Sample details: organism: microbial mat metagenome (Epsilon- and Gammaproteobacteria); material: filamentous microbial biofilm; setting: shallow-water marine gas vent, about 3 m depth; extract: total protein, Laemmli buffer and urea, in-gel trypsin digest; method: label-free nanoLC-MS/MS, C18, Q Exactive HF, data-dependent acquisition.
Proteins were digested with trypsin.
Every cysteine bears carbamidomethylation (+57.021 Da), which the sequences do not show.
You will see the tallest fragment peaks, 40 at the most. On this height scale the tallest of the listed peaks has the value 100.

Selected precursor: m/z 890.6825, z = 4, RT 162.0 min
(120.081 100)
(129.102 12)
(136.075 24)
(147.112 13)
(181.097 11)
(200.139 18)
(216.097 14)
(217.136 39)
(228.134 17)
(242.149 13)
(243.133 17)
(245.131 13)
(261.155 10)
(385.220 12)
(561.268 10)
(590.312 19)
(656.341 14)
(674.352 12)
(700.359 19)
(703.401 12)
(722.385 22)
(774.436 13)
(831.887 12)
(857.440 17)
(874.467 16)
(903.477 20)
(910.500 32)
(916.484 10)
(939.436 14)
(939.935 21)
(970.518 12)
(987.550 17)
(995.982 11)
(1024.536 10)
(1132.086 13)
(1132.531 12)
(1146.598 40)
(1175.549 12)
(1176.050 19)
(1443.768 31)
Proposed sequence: MITNTILEFFSSGQLSQFM[+15.9949]DQTNPLSEVTHK
Conf.: 90%
Chemical formula: C156H243N39O52S2
Calculated mass: 3558.7011 Da
Error: -0.0 ppm
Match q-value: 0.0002
Observed mass: 3558.701 Da
Order not fixed by the main ion series: M1-I2, T3-T5, L7-E8, S11-Q14, S16-Q17, F18-T22, P24-L25, S26-V28, T29-H30
Fragment matches:
(120.081 100) imm F
(129.102 12) y1-18
(136.075 24) unknown
(147.112 13) y1
(181.097 11) unknown
(200.139 18) unknown
(216.097 14) internal TN
(217.136 39) a2
(228.134 17) unknown
(242.149 13) internal QL
(243.133 17) internal LE
(245.131 13) b2
(261.155 10) unknown
(385.220 12) y3
(561.268 10) b5
(590.312 19) unknown
(656.341 14) b6-18
(674.352 12) b6
(700.359 19) y6
(703.401 12) unknown
(722.385 22) unknown
(774.436 13) unknown
(831.887 12) y14(2+)
(857.440 17) unknown
(874.467 16) unknown
(903.477 20) unknown
(910.500 32) y8
(916.484 10) b8
(939.436 14) y16(2+)
(939.935 21) y16(2+)+i
(970.518 12) unknown
(987.550 17) unknown
(995.982 11) y17(2+)
(1024.536 10) y9
(1132.086 13) unknown
(1132.531 12) unknown
(1146.598 40) unknown
(1175.549 12) y21(2+)
(1176.050 19) y21(2+)+i
(1443.768 31) unknown